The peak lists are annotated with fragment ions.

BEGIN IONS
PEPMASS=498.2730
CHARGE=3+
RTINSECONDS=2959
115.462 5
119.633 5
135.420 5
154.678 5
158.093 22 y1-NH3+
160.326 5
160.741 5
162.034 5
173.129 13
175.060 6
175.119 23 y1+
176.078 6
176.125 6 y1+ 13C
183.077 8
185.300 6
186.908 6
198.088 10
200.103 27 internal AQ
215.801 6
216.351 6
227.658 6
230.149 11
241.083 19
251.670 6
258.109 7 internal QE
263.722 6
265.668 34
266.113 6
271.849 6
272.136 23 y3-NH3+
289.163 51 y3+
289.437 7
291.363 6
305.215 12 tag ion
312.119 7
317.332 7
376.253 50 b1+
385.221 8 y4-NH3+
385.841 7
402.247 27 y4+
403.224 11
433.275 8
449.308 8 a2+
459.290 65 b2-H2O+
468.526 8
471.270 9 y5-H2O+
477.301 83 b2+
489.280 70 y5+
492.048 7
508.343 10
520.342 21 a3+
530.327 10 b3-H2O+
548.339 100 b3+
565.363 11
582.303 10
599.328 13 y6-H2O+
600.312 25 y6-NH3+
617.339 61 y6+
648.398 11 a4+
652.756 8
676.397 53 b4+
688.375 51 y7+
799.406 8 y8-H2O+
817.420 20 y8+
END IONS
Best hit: (+304.21)-ATAQEAQSLGGR - secure, 99%
Share of listed intensity explained: 74%
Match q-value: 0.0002
Protein match: Dehydrogenase/reductase SDR family member 1 (Dhrs1, Q99L04)
Residues: 46-57
Residues the ladder does not order: none

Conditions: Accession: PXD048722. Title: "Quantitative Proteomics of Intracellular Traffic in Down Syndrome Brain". Derived from Mus musculus. Sample conditions: strain: Ts65Dn x B6C3F1 offspring; material: cerebral cortex synaptic fraction; extract: Triton-insoluble synaptic fraction. Cleaved with trypsin. Recorded on Orbitrap Fusion.